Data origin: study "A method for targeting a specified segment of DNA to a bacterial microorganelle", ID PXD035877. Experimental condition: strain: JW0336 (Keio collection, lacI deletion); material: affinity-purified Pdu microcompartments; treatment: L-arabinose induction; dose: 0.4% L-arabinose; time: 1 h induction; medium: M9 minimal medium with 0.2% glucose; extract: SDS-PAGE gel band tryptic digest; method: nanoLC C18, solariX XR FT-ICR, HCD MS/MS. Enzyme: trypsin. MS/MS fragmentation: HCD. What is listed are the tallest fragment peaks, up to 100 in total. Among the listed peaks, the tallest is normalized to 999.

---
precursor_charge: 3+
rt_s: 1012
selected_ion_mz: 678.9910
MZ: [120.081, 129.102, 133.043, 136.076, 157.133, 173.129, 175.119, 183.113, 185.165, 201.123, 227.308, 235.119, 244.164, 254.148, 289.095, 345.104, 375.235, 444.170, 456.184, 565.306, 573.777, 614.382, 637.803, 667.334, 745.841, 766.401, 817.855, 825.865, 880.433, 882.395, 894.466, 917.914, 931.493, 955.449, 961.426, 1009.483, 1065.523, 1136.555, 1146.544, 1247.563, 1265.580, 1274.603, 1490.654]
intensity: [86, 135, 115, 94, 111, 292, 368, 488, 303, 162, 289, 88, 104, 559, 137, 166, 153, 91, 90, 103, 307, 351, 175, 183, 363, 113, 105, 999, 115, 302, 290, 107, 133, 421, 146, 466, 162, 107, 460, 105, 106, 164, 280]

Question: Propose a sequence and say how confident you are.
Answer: LSALC(cam)SEGAHDQVYETVR
Confidence: 99%

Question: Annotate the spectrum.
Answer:
  133.04 Imm-C(cam)
  136.08 Imm-Y
  173.13 a2
  175.12 y1
  183.11 b2-H2O
  201.12 b2
  244.16 a3
  254.15 b3-H2O
  375.24 y3
  573.78 y9 2+
  637.80 y11 2+
  667.33 y5
  745.84 y13 2+
  766.40 y6
  825.87 y14 2+
  882.40 y15 2+
  894.47 y7
  917.91 y16 2+
  961.43 y17 2+
  1009.48 y8
  1146.54 y9
  1274.60 y11
  1490.65 y13